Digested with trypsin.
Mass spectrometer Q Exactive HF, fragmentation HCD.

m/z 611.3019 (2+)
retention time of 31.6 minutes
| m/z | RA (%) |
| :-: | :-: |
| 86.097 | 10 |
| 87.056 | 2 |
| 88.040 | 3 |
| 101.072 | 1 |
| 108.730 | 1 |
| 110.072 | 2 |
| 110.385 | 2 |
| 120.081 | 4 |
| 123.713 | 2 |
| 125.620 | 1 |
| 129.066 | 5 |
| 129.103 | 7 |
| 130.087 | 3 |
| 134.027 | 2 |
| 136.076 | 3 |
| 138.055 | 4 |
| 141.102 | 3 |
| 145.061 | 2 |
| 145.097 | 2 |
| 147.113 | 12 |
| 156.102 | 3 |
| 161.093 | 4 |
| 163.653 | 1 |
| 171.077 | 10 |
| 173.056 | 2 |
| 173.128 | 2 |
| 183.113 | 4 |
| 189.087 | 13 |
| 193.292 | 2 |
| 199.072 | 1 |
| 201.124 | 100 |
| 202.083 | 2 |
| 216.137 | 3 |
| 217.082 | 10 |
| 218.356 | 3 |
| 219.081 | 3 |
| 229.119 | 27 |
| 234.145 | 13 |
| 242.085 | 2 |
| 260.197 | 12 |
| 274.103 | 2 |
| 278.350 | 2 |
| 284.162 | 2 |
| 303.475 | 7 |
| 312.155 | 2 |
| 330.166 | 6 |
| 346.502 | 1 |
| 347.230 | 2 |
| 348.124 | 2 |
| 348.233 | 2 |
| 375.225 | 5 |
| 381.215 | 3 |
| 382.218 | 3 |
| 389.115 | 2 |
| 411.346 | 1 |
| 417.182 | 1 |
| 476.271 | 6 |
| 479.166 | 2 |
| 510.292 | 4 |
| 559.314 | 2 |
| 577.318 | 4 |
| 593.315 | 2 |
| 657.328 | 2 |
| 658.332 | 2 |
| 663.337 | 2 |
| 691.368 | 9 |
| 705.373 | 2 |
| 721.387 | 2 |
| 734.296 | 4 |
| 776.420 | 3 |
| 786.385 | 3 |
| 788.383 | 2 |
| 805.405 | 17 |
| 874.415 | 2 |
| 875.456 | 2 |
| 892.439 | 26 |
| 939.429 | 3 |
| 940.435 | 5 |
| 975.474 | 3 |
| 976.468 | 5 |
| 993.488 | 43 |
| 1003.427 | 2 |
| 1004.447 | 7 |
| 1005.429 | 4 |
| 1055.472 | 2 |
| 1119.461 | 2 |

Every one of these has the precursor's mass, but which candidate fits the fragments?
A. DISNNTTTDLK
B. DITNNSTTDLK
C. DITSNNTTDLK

Option C: DITSNNTTDLK. b and y ions matched in the spectrum: 7 for A, 9 for B and 11 for C.

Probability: 99%
Fragment matches:
m/z 86.10: imm. L/I
m/z 87.06: imm. N
m/z 88.04: a1
m/z 129.10: y1-H2O
m/z 130.09: y1-NH3
m/z 147.11: y1
m/z 161.09: internal TS-CO
m/z 171.08: internal TS-H2O
m/z 189.09: internal TS
m/z 199.07: internal TD-H2O
m/z 201.12: a2
m/z 202.08: internal SN
m/z 217.08: internal TD
m/z 229.12: b2
m/z 260.20: y2
m/z 312.16: b3-H2O
m/z 330.17: b3
m/z 375.23: y3
m/z 476.27: y4
m/z 559.31: y5-H2O
m/z 577.32: y5
m/z 691.37: y6
m/z 788.38: y7-NH3
m/z 805.41: y7
m/z 892.44: y8
m/z 975.47: y9-H2O
m/z 976.47: y9-NH3
m/z 993.49: y9